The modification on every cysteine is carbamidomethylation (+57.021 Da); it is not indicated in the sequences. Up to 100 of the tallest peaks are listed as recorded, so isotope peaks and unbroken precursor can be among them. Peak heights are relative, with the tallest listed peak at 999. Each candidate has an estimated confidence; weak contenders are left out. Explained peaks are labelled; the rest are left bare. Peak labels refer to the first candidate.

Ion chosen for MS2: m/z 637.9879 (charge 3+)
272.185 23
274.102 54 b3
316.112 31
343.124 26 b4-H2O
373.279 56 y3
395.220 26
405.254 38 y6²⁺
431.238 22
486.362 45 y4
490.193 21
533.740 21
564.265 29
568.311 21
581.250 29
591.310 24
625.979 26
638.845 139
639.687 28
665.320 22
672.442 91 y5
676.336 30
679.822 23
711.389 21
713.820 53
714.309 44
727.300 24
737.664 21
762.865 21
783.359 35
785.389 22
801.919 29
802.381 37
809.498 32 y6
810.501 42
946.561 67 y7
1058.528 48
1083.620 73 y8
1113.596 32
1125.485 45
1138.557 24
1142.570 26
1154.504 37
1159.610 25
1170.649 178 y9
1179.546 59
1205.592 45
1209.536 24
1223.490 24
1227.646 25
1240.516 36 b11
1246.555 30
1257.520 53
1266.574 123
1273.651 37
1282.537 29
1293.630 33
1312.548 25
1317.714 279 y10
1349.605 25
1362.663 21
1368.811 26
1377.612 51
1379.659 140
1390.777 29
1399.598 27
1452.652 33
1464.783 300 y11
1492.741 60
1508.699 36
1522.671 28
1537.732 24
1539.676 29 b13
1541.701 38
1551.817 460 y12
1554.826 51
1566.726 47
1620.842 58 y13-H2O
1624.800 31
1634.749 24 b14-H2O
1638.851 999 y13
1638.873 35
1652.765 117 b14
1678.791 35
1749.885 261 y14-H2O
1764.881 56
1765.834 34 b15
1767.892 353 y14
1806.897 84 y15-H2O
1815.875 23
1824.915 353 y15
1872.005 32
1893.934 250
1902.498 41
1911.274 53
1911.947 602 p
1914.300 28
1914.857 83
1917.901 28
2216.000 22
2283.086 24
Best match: SGESSFFSHHHWLLLK, probability 99%
Mods: none
Formula: C90H126N24O23
From protein: XK-related protein 5 (Xkr5, Q5GH66)
Position in protein: 394-409
Order taken from the database: none

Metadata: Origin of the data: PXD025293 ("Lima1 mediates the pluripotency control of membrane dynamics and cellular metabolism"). The sample originates from Mus musculus. Sample conditions: treatment: proximity-dependent biotinylation of Lima1 interactors; extract: anti-biotin antibody enrichment of biotinylated peptides. Digested with trypsin. Tandem mass spectra were obtained on timsTOF Pro. Multiply charged fragments may be listed at their singly charged m/z, since the data were charge-deconvoluted.